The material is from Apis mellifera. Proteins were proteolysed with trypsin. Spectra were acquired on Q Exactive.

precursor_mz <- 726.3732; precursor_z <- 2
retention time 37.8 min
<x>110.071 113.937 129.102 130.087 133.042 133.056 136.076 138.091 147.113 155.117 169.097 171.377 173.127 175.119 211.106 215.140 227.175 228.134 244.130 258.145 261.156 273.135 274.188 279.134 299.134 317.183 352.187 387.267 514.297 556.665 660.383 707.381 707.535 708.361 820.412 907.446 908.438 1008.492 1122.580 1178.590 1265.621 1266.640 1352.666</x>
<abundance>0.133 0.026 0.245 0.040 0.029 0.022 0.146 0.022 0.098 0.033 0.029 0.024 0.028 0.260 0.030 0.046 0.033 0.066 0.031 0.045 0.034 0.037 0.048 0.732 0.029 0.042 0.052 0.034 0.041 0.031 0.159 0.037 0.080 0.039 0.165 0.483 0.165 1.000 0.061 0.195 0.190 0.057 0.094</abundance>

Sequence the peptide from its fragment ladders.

The precursor ion (m/z 726.3732, charge 2+) has a neutral mass of 1450.732 Da.

Beginning at water plus a proton (19.018), read the y ions from the C-terminus:
y1 175.119: +156.101 = R
y2 274.188: +99.069 = V
y3 387.267: +113.079 = L/I
y5 660.383: +273.116 = a gap (could be C(+57.02) + L/I, or S + W, in either order)
y6 820.412: +160.029 = C(+57.02)
y7 907.446: +87.034 = S
y8 1008.492: +101.046 = T
y10 1178.590: +170.098 = a gap (could be A + V, or G + L/I, in either order)
y11 1265.621: +87.031 = S
y12 1352.666: +87.045 = S
Intact peptide (MH+) less the final y ion: 99.07 = V

The steps fix VSS[170.098 Da]TSC[Carbamidomethyl][273.116 Da]LVR, where a mass stands for residues that they leave open. Each L may be isoleucine.

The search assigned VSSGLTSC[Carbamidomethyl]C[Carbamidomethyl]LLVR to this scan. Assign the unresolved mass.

170.098: GL, 170.106 by calculation
273.116: C[Carbamidomethyl]L, 273.115 by calculation
Peptide mass: 1450.727 Da (calculated).

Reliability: secure
Peak labels:
  175.119 y1
  274.188 y2
  387.267 y3
  660.383 y5
  820.412 y6
  907.446 y7
  1008.492 y8
  1178.590 y10
  1265.621 y11
  1352.666 y12
  169.097 b2-H2O
  215.140 internal-LT
  227.175 internal-LL
  258.145 internal-SGL
  133.042 Imm-C(cam)